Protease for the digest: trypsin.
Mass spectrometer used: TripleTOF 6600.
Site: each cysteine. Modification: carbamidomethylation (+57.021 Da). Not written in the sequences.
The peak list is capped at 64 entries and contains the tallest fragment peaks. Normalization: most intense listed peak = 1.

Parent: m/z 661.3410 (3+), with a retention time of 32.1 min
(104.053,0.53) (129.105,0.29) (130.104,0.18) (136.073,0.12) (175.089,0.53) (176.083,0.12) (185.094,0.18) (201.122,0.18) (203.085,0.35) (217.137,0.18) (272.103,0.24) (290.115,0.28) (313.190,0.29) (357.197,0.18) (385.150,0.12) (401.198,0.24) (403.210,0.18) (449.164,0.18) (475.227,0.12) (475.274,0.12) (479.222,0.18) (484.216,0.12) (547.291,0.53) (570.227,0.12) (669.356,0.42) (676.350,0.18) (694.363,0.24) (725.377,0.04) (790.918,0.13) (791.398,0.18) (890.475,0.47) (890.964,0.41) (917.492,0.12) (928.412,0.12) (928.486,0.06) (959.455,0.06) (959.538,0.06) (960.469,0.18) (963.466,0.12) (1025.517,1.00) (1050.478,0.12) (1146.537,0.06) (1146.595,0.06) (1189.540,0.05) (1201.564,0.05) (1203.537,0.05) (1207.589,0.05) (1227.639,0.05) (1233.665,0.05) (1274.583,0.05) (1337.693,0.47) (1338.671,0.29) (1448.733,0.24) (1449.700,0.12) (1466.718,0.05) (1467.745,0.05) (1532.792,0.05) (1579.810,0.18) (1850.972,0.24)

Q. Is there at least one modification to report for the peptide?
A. Negative.

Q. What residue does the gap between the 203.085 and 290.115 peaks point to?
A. The spacing comes out at 87.030. That corresponds to serine (S), residue mass 87.032.

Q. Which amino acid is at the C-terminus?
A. Lysine (K)

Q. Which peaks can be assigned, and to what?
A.
547.291  y5
694.363  y6
1025.517  y9
1337.693  y12
669.356  y12++
1466.718  y13
1579.810  y14
890.475  y16++
1850.972  y17
203.085  b2
290.115  b3
1532.792  b14
676.350  y6-H2O
1448.733  y13-H2O
1449.700  y13-NH3
917.492  y17-NH3++
272.103  b3-H2O
175.089  a2
185.094  int(PS)
201.122  int(SI)
313.190  int(PSK)
104.053  immonium M

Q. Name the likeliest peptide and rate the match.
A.
1) MASILEPSKPSFFPAMTK: 0.99

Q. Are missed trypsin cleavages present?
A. The peptide contains none.

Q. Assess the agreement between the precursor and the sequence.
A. The expected m/z is 661.3424, making the error -2.1 ppm.

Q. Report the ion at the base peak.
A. The peak at m/z 1025.517 comes from y9, that is, the last 9 residues (PSFFPAMTK), charge 1+.